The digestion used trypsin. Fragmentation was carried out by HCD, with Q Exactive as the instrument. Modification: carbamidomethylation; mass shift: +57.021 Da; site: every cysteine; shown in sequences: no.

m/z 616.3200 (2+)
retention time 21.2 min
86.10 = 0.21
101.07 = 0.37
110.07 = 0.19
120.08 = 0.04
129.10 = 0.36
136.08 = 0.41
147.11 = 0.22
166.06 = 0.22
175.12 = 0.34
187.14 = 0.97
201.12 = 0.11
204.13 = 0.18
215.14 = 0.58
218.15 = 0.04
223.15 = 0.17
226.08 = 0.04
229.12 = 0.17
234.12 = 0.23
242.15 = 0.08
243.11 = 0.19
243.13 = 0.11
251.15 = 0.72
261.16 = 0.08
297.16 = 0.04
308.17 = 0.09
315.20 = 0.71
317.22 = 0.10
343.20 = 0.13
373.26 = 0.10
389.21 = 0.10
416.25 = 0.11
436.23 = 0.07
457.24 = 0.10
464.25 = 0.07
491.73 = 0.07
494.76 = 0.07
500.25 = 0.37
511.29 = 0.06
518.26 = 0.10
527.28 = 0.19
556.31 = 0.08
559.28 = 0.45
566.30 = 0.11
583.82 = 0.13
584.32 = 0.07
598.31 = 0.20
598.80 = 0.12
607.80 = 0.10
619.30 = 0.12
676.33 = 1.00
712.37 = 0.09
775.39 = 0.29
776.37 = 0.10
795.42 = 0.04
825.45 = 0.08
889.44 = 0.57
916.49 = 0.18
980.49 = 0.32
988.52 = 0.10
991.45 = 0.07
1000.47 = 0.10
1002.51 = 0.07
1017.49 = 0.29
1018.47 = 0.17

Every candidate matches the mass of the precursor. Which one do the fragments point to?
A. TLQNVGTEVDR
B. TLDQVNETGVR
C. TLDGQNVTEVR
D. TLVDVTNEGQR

Answer: A
Matched b and y ions per candidate: 12 for A, 3 for B, 3 for C and 3 for D.

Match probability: 99%
Explained peaks: Imm-L/I = 86.10, Imm-Q = 101.07, y1 = 175.12, a2 = 187.14, EV-28 internal = 201.12, b2 = 215.14, EV internal = 229.12, LQ internal = 242.15, QN internal = 243.11, a3 = 315.20, b3 = 343.20, y3 = 389.21, b4 = 457.24, y4-18 = 500.25, y4 = 518.26, b5 = 556.31, precursor-17^2 = 607.80, y5 = 619.30, y6 = 676.33, y7 = 775.39, y8 = 889.44, y9-17 = 1000.47, y9 = 1017.49